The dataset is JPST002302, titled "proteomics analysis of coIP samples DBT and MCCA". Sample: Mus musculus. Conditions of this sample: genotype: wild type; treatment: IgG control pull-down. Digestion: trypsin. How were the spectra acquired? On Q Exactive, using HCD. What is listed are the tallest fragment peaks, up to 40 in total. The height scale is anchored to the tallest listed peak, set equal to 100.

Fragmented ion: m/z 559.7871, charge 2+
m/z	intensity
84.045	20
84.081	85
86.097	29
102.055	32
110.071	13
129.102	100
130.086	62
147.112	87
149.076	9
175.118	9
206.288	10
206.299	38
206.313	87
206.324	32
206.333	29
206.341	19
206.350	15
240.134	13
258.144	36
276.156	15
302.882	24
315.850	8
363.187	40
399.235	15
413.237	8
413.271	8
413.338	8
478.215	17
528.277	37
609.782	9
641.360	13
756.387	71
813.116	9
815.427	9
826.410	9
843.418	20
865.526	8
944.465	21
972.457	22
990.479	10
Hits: {"RLEELN[Deamidated]SEK": "near certain"}
Calculated mass: 1117.5615 Da; Error: -1.7 ppm; Intensity explained: 66%; Cleavages seen: 6 of 8; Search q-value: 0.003; Protein: Glycogen debranching enzyme (Agl, F8VPN4); Protein's organism: Mus musculus; Observed mass: 1117.560 Da; Stretches of unproven order: R1-E3
Fragment ions: 84.05 immonium E-H2O | 84.08 immonium K-NH3 | 86.10 immonium L/I | 102.06 immonium E | 129.10 y1-H2O | 130.09 y1-NH3 | 147.11 y1 | 258.14 y2-H2O | 276.16 y2 | 363.19 y3 | 399.24 b3 | 478.22 y4 | 528.28 b4 | 641.36 b5 | 756.39 b6 | 815.43 a7 | 843.42 b7 | 944.47 a8 | 972.46 b8